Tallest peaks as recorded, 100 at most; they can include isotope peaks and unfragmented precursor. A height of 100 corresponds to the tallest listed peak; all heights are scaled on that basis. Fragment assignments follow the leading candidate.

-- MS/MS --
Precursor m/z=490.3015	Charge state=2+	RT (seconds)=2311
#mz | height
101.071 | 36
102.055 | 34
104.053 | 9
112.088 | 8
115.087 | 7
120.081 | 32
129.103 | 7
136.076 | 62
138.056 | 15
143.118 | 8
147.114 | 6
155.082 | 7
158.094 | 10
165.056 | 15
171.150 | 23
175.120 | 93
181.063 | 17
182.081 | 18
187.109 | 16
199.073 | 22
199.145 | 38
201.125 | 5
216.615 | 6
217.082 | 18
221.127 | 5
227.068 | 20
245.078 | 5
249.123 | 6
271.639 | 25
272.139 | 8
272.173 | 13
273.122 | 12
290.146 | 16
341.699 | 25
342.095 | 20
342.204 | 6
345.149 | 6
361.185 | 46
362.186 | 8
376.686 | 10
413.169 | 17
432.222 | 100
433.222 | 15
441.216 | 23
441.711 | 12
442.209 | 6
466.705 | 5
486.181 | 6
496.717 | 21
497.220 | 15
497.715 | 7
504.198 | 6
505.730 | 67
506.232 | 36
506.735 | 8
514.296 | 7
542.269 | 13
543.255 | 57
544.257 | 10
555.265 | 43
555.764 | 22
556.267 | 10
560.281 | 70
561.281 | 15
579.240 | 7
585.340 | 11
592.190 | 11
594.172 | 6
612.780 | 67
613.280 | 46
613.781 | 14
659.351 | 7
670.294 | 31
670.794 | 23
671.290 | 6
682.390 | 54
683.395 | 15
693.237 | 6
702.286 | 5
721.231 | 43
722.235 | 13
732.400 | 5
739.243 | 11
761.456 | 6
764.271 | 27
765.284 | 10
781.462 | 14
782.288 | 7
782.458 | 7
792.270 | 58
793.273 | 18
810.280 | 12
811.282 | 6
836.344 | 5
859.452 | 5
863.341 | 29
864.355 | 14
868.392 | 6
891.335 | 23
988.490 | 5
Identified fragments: 175.120 y1 +R, 272.173 y2 +P, 514.296 y4 +LE, 585.340 y5 +A, 682.390 y6 +P, 341.699 y6 2+, 781.462 y7 +V, 199.145 b2 +VV, 158.094 y1-NH3, 171.150 a2, 102.055 E immonium, 112.088 R-NH3 immonium, 342.204 y6 2+ iso1, 683.395 y6 iso1, 782.458 y7 iso1
Best hit: VVVPALEPR 99%
Modified residues: none; Calculated mass: 978.5862 Da; Error: +2.3 ppm; Bonds covered: 6 of 8; Species: Saccharomyces cerevisiae

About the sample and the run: The sample was taken from Saccharomyces cerevisiae. Recorded for this sample: material: mitochondria; method: Orbitrap Exploris 480, DDA positive mode. Proteolysis was carried out with trypsin.